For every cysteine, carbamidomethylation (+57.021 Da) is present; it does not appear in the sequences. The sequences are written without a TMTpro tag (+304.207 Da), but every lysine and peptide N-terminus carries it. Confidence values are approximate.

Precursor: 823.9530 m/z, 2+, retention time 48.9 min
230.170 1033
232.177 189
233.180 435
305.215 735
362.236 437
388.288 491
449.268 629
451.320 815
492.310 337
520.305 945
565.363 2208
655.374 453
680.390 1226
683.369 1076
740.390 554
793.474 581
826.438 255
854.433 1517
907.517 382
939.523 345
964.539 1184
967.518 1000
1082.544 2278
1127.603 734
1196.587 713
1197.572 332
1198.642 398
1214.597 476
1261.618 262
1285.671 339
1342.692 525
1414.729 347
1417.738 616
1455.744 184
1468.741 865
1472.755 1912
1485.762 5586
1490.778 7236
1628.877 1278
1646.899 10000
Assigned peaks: 451.320 -> y1 +K | 565.363 -> y2 +N | 680.390 -> y3 +D | 793.474 -> y4 +I | 907.517 -> y5 +N | 964.539 -> y6 +G | 1127.603 -> y7 +Y | 1198.642 -> y8 +A | 1285.671 -> y9 +S | 362.236 -> b1 +G | 449.268 -> b2 +S | 520.305 -> b3 +A | 683.369 -> b4 +Y | 740.390 -> b5 +G | 854.433 -> b6 +N | 967.518 -> b7 +I | 1082.544 -> b8 +D | 1196.587 -> b9 +N | 492.310 -> a3 | 655.374 -> a4 | 826.438 -> a6 | 939.523 -> a7 | 1646.899 -> precursor | 305.215 -> tag ion
Proposed peptides:
- GSAYGNIDNK, 0.99
Theoretical neutral mass: 1645.8921 Da
Explained intensity: 57%
Bond coverage: 9 of 9
From protein: 1-acyl-sn-glycerol-3-phosphate acyltransferase delta (Agpat4, Q924S1)
Protein's organism: Rattus norvegicus

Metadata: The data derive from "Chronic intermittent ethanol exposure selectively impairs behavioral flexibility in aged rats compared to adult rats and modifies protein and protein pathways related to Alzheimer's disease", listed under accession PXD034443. The biological source of the sample is Rattus norvegicus. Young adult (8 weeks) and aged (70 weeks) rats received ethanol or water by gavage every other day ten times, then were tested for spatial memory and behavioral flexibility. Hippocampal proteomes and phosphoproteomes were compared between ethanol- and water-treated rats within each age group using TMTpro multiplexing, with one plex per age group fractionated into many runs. Conditions of this sample: material: hippocampus; time: young adult (8 weeks old at start); tmt mix: ethanol gavage and water gavage rats; fraction: 1. Proteolysis was carried out with trypsin. The instrument was Q Exactive HF.